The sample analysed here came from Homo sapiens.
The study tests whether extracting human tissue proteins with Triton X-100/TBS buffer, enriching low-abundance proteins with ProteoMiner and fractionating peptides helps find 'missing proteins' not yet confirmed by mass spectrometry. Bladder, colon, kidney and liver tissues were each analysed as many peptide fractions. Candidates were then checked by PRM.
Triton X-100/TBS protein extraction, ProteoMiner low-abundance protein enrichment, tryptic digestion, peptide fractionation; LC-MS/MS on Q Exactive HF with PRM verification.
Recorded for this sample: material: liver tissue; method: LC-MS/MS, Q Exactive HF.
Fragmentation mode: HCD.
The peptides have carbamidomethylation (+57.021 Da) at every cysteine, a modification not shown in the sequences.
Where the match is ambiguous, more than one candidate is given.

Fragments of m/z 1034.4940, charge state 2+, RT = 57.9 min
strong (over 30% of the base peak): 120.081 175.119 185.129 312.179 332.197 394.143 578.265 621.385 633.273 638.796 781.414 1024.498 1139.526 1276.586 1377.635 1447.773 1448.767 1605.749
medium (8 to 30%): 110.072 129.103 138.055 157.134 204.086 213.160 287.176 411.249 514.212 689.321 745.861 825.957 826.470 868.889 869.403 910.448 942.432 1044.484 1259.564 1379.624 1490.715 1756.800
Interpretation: ALFMDITHDNECPIVHR - 0.99
Molecular formula: C89H138N26O27S2
Calculated monoisotopic mass: 2066.9666 Da
Precursor error: +3.3 ppm
Share of listed intensity explained: 80%
Bond coverage: 13 of 16
From protein: Glycogen debranching enzyme (AGL, P35573)
Position in protein: 619-635
Species: Homo sapiens
Precursor neutral mass: 2066.973 Da
Peaks accounted for:
- 110.072: imm(H)
- 120.081: imm(F)
- 157.134: a2+
- 175.119: y1+
- 185.129: b2+
- 213.160: int(IV)
- 312.179: y2+
- 332.197: b3+
- 394.143: int(FMD)
- 411.249: y3+
- 578.265: b5+
- 621.385: y5+
- 638.796: y10++
- 689.321: y11++
- 745.861: y12++
- 781.414: y6+
- 868.889: y14++
- 942.432: y15++
- 1024.498: y8+
- 1044.484: b9+
- 1139.526: y9+
- 1259.564: y10-NH3+
- 1276.586: y10+
- 1377.635: y11+
- 1490.715: y12+
- 1605.749: y13+
- 1756.800: b15+